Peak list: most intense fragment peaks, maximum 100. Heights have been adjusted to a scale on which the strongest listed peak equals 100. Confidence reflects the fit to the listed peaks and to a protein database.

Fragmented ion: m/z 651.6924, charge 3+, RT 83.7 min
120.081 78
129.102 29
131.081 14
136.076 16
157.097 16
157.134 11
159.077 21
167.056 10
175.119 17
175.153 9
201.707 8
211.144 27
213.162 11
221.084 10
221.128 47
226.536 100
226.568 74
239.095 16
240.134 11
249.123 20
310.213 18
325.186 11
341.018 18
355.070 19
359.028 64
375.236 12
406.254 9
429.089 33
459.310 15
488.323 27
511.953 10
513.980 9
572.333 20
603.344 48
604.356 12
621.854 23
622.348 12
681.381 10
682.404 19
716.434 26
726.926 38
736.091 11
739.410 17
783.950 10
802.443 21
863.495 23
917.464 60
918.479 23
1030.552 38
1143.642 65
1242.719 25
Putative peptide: VGTENPLVLIDEVDKVGR (prob. 0.99)
Calculated monoisotopic mass: 1952.0579 Da
Intensity explained: 32%
Cleavages seen: 10 of 17
Source protein: Lon protease homolog, mitochondrial (PIM1, S8E9Q2)
Residues: 621-638
Residues the ladder does not order: V1-G2, T3-E4, P6-L7, E12-D14, K15-G17
Ions assigned: 175.119 y1, 459.310 y4, 802.443 y7, 917.464 y8, 1030.552 y9, 1143.642 y10, 572.333 y10(2+), 1242.719 y11, 621.854 y11(2+), 726.926 y13(2+), 783.950 y14(2+), 157.097 b2, 240.134 b3-H2O, 129.102 a2, 310.213 PLV internal, 325.186 NPL internal
Probable second peptide in the scan: SALEVKDDMTFLDLTVR, 3+, precursor 651.67. Ions: 159.077 b2, 375.236 y3, 488.323 y4, 603.344 y5, 716.434 y6, 863.495 y7

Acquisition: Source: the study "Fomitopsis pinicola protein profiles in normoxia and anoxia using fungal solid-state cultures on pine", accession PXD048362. The sample is from Fomitopsis pinicola. The protein sample was treated with trypsin for digestion. Acquisition was done on Orbitrap Exploris 480.